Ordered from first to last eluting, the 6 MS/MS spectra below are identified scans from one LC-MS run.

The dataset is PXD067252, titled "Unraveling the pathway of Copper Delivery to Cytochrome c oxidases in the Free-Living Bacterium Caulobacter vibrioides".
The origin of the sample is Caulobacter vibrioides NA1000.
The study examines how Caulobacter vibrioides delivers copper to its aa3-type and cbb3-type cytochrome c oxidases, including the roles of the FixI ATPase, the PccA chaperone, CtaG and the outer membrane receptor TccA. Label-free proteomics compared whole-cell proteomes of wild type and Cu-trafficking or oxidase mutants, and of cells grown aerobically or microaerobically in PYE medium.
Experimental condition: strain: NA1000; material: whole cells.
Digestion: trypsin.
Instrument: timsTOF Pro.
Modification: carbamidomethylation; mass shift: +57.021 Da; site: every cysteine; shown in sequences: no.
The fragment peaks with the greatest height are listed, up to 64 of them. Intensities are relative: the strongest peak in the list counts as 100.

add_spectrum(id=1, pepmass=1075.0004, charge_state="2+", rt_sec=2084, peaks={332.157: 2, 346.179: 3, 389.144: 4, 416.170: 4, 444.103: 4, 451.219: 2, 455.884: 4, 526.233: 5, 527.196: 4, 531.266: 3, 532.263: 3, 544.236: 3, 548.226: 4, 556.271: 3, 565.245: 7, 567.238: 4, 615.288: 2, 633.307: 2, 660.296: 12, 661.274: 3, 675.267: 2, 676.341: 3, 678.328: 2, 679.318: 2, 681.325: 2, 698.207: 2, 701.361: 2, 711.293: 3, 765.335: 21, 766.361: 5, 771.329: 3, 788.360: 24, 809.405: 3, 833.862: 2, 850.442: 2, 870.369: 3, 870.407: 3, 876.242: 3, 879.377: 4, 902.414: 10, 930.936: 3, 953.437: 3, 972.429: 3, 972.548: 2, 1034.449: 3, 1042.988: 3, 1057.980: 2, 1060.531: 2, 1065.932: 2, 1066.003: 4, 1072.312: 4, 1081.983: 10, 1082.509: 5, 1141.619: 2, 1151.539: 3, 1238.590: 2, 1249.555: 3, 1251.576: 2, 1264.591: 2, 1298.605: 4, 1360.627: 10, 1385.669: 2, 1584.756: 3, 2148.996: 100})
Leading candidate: MITGQEQPDDGIVSIDAGM[+15.9949]R, 90%
Monoisotopic mass: 2147.9827 Da; Precursor error: +1.6 ppm; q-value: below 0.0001
Ion assignments: 565.25 (y5); 678.33 (y6); 1264.59 (y12); 681.33 (y13++); 902.41 (y17++); 346.18 (b3); 531.27 (b5); 660.30 (b6); 788.36 (b7); 1584.76 (b15); 701.36 (y7-CH4SO); 771.33 (b7-NH3); 1066.00 (p-H2O++); 2149.00 (p)

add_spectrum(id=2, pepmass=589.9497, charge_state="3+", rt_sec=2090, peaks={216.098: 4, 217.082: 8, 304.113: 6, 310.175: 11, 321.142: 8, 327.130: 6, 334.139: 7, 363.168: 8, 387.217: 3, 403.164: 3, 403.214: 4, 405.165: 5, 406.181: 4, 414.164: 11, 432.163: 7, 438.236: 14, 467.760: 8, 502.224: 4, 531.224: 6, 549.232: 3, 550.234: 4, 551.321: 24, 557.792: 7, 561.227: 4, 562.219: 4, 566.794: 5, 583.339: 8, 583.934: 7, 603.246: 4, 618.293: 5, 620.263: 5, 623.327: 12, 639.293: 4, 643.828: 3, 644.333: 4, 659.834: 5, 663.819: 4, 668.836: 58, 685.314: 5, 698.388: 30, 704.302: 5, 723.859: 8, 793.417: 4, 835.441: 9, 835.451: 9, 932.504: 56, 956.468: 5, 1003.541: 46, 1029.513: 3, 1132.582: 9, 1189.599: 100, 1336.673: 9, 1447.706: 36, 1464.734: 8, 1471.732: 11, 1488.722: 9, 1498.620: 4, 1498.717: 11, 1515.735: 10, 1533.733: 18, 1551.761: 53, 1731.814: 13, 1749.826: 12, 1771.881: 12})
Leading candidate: SESQFGEAPHFLGAYK, 99%
Monoisotopic mass: 1766.8264 Da; Precursor error: +0.5 ppm; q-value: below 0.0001
Ion assignments: 310.18 (y2); 438.24 (y4); 551.32 (y5); 698.39 (y6); 835.45 (y7); 932.50 (y8); 1003.54 (y9); 1132.58 (y10); 566.79 (y10++); 1189.60 (y11); 1336.67 (y12); 668.84 (y12++); 1464.73 (y13); 1551.76 (y14); 217.08 (b2); 304.11 (b3); 557.79 (y10-H2O++); 659.83 (y12-H2O++); 1447.71 (y13-NH3); 723.86 (y13-H2O++); 1533.73 (y14-H2O); 414.16 (b4-H2O); 561.23 (b5-H2O); 562.22 (b5-NH3); 685.31 (b13-H2O++); 216.10 (SQ internal); 334.14 (FGE internal); 363.17 (SQF internal); 623.33 (PHFLGA internal)

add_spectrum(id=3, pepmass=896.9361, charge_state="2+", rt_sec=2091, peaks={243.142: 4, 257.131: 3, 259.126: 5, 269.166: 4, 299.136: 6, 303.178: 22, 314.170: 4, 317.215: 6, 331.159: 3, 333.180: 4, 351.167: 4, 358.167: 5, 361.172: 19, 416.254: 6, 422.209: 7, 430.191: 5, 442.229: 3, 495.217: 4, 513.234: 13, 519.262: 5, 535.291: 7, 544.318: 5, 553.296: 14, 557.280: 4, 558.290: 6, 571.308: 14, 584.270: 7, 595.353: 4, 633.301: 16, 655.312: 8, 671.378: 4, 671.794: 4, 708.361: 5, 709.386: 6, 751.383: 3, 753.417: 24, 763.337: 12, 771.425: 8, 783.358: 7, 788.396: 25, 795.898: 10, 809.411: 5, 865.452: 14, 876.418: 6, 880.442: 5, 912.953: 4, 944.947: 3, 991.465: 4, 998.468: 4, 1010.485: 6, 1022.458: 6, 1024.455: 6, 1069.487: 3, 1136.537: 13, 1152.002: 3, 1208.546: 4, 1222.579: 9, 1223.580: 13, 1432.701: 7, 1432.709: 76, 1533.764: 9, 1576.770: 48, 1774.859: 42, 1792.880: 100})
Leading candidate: TTGTPISLM[+15.9949]IENTDQR, 99%
Monoisotopic mass: 1791.8673 Da; Precursor error: -5.4 ppm; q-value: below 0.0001
Ion assignments: 303.18 (y2); 633.30 (y5); 1022.46 (y8); 1222.58 (y10); 1432.71 (y12); 1533.76 (y13); 795.90 (y14++); 361.17 (b4); 571.31 (b6); 771.43 (b8); 553.30 (b6-H2O); 753.42 (b8-H2O); 333.18 (a4); 1792.88 (p); 671.38 (PISLM[+15.9949]I internal); 1223.58 (y10 isotope)
Further peaks fit a co-eluting peptide: TDPQAAAQEAYEEAGLK, charge 2, m/z 896.43; its peaks: 513.23 (b5); 584.27 (b6); 809.41 (y7); 880.44 (y8)

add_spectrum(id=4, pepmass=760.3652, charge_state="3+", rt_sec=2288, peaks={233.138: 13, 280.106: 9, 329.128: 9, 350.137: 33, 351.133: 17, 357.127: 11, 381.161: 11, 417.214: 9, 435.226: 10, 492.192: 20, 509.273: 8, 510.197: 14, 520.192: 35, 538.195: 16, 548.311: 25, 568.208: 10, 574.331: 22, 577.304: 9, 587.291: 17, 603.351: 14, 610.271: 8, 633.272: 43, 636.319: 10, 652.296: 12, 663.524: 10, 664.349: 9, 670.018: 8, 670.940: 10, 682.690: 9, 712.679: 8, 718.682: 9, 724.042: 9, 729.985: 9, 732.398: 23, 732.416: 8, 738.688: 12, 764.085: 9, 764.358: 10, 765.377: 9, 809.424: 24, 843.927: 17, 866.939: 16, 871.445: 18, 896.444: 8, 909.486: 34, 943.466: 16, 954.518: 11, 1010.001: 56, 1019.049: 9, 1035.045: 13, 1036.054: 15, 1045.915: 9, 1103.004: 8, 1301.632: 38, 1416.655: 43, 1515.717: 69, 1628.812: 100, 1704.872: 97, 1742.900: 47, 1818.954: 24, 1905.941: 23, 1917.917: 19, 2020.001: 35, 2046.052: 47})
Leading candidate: EMGGYLLVDEAHSM[+15.9949]GVLGATGR, 90%
Monoisotopic mass: 2278.0722 Da; Precursor error: +0.7 ppm; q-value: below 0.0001
Ion assignments: 574.33 (y6); 1301.63 (y13); 1416.66 (y14); 1515.72 (y15); 1628.81 (y16); 871.45 (y17++); 1010.00 (y20++); 538.20 (b5); 764.36 (b7); 357.13 (b4-H2O); 520.19 (b5-H2O); 633.27 (b6-H2O); 417.21 (M[+15.9949]GVL internal)

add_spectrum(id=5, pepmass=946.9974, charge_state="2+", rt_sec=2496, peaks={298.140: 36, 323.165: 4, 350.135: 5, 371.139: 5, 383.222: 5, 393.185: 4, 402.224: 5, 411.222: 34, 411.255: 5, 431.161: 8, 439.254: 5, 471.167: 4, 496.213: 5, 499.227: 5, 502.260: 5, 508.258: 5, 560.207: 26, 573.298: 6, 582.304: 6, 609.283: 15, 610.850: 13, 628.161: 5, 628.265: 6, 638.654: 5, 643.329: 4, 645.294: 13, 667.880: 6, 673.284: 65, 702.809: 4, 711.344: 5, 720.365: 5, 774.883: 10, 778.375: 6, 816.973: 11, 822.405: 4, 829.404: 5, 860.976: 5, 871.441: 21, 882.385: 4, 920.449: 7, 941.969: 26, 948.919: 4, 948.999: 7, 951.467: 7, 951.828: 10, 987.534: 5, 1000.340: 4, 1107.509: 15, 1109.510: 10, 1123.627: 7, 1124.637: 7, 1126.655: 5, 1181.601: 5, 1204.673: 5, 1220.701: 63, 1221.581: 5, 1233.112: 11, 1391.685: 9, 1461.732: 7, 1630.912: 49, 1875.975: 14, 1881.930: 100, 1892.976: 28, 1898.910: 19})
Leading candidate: DM[+15.9949]PAELPPGLVLAATPER, 90%
Monoisotopic mass: 1891.9713 Da; Precursor error: +4.7 ppm; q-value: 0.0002
Ion assignments: 502.26 (y4); 573.30 (y5); 1123.63 (y11); 1220.70 (y12); 610.85 (y12++); 1630.91 (y16); 431.16 (b4); 560.21 (b5); 673.28 (b6); 609.28 (b6-CH4SO); 1892.98 (p); 298.14 (PAE internal); 411.22 (PAEL internal); 1124.64 (y11 isotope)

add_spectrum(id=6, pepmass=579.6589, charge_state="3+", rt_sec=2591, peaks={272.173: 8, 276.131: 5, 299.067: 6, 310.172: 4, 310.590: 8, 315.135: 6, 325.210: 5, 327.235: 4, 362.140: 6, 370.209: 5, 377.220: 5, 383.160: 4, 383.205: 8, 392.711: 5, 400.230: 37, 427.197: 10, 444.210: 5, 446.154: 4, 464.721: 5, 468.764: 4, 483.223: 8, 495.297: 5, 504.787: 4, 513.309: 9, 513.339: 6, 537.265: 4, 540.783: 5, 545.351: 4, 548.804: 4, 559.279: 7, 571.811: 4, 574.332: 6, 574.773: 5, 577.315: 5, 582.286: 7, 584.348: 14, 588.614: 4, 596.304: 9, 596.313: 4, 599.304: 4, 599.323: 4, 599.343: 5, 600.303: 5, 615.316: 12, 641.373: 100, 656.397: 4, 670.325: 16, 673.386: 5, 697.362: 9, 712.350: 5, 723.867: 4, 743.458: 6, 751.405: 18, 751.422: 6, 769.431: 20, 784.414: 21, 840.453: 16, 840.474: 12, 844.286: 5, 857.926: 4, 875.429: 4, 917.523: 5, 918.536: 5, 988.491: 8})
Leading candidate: ISVDQAVAIAQGALPGAR, 90%
Monoisotopic mass: 1735.9581 Da; Precursor error: -1.8 ppm; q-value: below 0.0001
Ion assignments: 400.23 (y4); 513.31 (y5); 584.35 (y6); 641.37 (y7); 769.43 (y8); 840.47 (y9); 784.41 (b8); 383.21 (y4-NH3); 468.76 (y10-NH3++); 596.30 (b6-H2O); 370.21 (QAVA internal)